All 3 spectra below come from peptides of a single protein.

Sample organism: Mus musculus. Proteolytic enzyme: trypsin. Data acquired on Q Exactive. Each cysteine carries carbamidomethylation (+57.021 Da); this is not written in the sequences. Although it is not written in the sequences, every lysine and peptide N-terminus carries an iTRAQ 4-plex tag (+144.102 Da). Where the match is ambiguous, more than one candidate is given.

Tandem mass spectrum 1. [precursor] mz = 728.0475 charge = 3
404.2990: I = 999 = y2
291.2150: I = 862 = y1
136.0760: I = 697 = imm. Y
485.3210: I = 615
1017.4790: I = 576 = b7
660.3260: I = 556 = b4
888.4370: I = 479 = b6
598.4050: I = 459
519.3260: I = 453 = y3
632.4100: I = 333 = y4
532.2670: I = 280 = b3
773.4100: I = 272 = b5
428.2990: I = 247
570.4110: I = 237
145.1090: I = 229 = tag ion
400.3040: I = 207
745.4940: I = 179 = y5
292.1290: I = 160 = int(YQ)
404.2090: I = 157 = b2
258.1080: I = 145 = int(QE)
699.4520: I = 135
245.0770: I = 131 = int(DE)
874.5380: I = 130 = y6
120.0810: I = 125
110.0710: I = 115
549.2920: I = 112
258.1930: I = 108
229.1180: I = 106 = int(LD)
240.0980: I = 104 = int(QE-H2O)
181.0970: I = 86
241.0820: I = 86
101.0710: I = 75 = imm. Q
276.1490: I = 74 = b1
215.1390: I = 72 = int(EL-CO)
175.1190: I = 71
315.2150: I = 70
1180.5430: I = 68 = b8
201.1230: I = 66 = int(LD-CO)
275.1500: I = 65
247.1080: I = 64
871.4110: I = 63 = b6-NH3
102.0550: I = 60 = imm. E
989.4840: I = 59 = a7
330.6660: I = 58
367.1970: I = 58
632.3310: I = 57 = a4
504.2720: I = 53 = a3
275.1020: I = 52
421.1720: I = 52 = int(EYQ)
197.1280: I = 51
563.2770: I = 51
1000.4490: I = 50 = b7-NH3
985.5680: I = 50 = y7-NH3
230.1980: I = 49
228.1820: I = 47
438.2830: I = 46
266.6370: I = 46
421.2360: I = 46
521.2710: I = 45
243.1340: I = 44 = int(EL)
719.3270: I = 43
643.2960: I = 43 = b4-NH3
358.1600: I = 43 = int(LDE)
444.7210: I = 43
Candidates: {"MQQQLDEYQELLDIK": "very strong"}

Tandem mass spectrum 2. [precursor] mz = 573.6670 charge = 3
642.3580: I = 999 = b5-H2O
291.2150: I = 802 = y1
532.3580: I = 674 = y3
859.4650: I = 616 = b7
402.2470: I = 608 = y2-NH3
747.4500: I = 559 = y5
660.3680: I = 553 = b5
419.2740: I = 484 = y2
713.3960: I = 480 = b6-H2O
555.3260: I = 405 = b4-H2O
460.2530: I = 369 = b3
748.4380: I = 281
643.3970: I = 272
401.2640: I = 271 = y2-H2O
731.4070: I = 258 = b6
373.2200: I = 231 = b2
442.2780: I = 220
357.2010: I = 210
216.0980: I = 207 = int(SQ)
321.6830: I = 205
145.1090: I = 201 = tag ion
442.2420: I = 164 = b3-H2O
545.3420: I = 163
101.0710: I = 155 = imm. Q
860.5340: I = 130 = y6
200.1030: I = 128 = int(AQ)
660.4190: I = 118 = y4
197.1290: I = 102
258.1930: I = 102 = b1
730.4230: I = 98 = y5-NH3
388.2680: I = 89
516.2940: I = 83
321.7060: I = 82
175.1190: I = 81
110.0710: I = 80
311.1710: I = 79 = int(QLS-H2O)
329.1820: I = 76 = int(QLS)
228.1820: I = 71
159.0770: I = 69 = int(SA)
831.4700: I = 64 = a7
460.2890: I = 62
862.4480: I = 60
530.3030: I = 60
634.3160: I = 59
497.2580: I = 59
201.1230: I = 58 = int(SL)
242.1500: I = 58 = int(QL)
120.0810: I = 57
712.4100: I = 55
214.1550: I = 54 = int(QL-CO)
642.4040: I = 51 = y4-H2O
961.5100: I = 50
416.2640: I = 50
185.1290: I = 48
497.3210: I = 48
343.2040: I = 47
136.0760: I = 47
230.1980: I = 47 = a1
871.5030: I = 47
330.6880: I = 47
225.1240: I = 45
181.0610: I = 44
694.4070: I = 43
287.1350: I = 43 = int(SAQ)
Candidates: {"IDSLSAQLSQLQK": "very strong"}

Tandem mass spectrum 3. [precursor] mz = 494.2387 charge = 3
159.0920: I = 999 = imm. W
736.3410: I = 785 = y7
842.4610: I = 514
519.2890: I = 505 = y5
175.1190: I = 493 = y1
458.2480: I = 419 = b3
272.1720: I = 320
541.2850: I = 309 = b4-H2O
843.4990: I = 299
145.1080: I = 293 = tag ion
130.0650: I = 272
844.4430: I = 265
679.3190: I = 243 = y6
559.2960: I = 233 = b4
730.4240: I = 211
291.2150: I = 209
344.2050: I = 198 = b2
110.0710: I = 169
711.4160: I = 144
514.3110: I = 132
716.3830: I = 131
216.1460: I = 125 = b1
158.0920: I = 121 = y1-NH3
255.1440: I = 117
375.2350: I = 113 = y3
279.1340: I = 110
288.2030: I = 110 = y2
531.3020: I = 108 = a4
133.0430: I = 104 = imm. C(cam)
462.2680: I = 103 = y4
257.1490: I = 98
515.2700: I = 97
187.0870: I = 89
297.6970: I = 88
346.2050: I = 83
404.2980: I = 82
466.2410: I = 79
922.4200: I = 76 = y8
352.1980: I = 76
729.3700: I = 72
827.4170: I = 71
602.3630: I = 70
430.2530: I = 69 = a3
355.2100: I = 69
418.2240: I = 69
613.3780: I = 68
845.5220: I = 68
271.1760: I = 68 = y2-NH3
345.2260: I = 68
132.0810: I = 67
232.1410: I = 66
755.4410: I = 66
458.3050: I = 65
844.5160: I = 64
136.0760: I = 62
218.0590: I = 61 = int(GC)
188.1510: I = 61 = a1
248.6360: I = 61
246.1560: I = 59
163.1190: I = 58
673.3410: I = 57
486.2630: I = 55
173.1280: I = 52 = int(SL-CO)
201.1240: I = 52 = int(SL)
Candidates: {"AQNTWGCGSSLR": "very strong"}

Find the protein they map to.
Prelamin-A/C (Lmna, P48678).

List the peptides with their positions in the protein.
IDSLSAQLSQLQK (299-311), MQQQLDEYQELLDIK (352-366), AQNTWGCGSSLR (516-527).

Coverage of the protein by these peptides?
40 of the 665 residues, or 6%.